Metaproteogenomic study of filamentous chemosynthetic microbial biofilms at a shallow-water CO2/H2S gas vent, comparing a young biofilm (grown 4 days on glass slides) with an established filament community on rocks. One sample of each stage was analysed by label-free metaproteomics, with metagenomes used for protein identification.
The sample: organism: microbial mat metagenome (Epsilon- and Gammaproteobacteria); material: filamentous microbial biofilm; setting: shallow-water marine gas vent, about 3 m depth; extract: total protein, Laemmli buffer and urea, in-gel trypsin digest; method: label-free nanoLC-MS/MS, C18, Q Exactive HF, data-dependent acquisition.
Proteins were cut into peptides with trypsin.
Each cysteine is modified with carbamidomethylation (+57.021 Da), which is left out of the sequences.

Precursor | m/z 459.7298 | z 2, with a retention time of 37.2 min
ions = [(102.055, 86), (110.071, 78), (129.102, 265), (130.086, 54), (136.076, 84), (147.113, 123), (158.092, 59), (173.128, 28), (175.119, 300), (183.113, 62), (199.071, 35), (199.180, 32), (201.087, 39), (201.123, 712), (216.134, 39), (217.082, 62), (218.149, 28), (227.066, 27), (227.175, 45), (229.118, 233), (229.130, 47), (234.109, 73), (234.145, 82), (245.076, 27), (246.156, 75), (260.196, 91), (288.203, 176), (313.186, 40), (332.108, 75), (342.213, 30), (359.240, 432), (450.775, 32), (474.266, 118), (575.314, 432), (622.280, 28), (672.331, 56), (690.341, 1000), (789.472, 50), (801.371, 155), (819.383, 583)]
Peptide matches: {"VEDTDLAR": "firm, 99%"}
Theoretical neutral mass: 917.4454 Da
Error: -0.4 ppm
Intensity explained: 76%
Bonds covered: 7 of 7
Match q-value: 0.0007
Order not fixed by the main ion series: none
Peak labels: 690.341 = y6, 201.123 = a2, 819.383 = y7, 575.314 = y5, 359.240 = y3, 175.119 = y1, 229.118 = b2, 801.371 = y7-H2O, 474.266 = y4, 102.055 = immonium E, 246.156 = y2, 332.108 = int(DTD), 217.082 = int(DT), 158.092 = y1-NH3, 672.331 = y6-H2O, 229.130 = y2-NH3, 199.071 = int(DT-H2O), 342.213 = y3-NH3, 227.066 = int(ED-H2O), 245.076 = int(ED)